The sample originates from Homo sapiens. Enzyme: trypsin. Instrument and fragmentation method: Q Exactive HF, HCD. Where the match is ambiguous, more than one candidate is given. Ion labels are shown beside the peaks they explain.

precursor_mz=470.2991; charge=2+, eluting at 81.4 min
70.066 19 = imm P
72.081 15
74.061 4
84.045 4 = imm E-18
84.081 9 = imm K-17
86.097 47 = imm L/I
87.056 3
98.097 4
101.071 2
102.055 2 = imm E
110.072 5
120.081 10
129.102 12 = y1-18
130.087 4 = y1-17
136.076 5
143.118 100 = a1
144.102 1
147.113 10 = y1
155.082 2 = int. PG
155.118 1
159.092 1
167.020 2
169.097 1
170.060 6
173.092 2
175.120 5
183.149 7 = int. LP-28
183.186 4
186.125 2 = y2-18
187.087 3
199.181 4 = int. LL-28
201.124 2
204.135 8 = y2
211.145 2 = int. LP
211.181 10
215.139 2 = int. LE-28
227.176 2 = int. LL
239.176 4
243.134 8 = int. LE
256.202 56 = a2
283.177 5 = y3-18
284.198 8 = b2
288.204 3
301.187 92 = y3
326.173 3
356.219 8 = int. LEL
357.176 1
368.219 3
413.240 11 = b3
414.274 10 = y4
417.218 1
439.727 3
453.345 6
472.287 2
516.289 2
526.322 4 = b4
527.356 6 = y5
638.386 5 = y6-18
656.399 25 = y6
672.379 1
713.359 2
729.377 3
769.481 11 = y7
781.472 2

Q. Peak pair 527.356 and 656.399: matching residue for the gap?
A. For a gap of 129.043, the match is glutamate (E), with residue mass 129.043.

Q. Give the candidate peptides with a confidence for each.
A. [Carbamidomethyl]-LLELLPGK
Confidence: 90%

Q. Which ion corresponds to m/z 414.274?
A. The peak at m/z 414.274 comes from y4, that is, the last 4 residues (LPGK), charge 1+.

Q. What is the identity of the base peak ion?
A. The peak at m/z 143.118 is assigned to a1, which represents the first residue (L), charge 1+, minus CO.

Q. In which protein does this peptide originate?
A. Cleavage and polyadenylation specificity factor subunit 7 (CPSF7, Q8N684), residues 141 to 148.

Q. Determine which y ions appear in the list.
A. y1, y2, y3, y4, y5, y6 and y7.